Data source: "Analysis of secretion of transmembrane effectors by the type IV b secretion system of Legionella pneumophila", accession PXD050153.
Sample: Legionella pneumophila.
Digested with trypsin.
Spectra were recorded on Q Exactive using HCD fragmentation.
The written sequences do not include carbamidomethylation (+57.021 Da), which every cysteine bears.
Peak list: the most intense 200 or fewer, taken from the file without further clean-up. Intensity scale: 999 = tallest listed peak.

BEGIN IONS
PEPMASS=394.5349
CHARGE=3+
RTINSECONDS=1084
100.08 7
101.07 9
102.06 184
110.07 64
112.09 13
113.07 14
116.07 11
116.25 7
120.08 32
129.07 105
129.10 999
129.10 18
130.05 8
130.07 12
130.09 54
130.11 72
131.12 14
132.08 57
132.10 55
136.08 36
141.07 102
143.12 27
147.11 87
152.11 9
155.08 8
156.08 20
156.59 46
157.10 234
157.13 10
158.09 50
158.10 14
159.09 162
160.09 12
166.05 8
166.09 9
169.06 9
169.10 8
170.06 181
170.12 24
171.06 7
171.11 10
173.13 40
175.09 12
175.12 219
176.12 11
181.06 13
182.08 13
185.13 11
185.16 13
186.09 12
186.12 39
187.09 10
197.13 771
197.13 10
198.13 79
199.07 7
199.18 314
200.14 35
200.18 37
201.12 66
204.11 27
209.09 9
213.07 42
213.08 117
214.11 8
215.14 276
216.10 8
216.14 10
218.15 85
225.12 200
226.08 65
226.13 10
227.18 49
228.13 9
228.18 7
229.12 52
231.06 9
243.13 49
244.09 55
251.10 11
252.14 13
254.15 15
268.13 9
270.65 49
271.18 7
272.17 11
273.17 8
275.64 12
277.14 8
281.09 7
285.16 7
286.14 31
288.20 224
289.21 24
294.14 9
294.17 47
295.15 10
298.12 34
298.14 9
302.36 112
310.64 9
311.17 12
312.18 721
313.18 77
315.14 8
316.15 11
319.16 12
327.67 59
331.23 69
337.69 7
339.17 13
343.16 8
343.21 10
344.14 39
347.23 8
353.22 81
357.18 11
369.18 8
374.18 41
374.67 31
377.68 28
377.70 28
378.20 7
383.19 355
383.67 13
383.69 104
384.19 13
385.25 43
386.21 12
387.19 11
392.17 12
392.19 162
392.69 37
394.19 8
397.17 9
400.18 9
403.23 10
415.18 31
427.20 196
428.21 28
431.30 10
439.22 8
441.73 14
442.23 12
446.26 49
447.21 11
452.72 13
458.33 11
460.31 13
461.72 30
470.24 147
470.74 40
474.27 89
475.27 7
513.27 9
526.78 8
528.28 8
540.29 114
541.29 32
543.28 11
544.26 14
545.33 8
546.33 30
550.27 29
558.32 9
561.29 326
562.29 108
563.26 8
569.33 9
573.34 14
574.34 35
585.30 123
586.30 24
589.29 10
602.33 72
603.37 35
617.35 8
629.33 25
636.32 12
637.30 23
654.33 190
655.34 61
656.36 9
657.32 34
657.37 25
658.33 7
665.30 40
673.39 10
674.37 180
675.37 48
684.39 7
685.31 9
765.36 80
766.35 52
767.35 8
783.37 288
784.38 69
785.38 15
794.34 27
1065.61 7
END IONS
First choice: ELGVQ(+0.98)NLDHR
Certainty: 99%
Mods: deamidation on Q5 | Calculated mass: 1180.5837 Da | Intensity explained: 38% | Order taken from the database: none
Interpreted peaks: 102.06: a1 | 110.07: imm(H) | 112.09: imm(R-NH3) | 156.59: y2^2 | 158.09: y1-NH3 | 175.12: y1 | 176.12: y1 13C | 214.11: y3^2 | 215.14: a2 | 216.14: a2 13C | 225.12: b2-H2O | 226.13: b2-H2O 13C | 243.13: b2 | 270.65: y4^2 | 286.14: internal GVQ(+0.98) | 294.17: y2-H2O | 295.15: y2-NH3 | 312.18: y2 | 313.18: y2 13C | 319.16: y5-NH3^2 | 327.67: y5^2 | 343.16: internal VQ(+0.98)N | 357.18: internal Q(+0.98)NL | 383.19: y6-H2O^2 | 383.67: y6-NH3^2 | 383.69: y6-H2O^2 13C | 384.19: y6-H2O^2 13C2 | 392.19: y6^2 | 392.69: y6^2 13C | 400.18: internal GVQ(+0.98)N | 427.20: y3 | 428.21: y3 13C | 441.73: y7^2 | 442.23: y7^2 13C | 461.72: y8-NH3^2 | 470.24: y8^2 | 470.74: y8^2 13C | 526.78: y9^2 | 540.29: y4 | 541.29: y4 13C | 636.32: y5-H2O | 637.30: y5-NH3 | 654.33: y5 | 655.34: y5 13C | 765.36: y6-H2O | 766.35: y6-NH3 | 767.35: y6-NH3 13C | 783.37: y6 | 784.38: y6 13C | 785.38: y6 13C2